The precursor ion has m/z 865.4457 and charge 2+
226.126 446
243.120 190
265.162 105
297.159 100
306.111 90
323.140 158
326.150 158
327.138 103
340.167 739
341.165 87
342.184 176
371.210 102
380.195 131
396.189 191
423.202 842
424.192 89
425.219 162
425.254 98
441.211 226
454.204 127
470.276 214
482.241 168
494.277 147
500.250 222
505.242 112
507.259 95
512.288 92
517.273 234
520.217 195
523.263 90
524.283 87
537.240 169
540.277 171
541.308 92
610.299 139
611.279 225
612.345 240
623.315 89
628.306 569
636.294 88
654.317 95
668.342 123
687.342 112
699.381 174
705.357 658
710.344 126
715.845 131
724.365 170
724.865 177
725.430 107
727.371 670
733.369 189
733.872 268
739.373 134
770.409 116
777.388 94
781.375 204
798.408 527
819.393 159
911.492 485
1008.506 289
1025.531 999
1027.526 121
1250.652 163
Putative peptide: DAAKNQVALNPQNTVF (confidence 0.99)
Modifications: none; Calculated monoisotopic mass: 1728.8795 Da; Precursor error: -1.5 ppm; Backbone bonds with an ion: 8 of 15; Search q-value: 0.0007; Order not shown by the fragments: D1-N5, P11-Q12, N13-T14, V15-F16
Ion assignments: internal PQNT 441.211; internal NPQN 454.204; b5-H2O 482.241; b5 500.250; internal PQNTV 540.277; b6-H2O 610.299; b6-NH3 611.279; b6 628.306; y6-H2O 687.342; a7 699.381; y6 705.357; b7-NH3 710.344; b14-H2O++ 724.365; b14-NH3++ 724.865; b7 727.371; b14++ 733.369; b14++ iso1 733.872; a8 770.409; b8-NH3 781.375; b8 798.408; y7 819.393; b9 911.492; b10-NH3 1008.506; b10 1025.531; b12 1250.652

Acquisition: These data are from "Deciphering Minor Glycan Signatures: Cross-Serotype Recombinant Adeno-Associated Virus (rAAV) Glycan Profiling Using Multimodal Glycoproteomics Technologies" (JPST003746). The peptides come from proteins digested with Asp-N. Run on timsTOF fleX MALDI-2.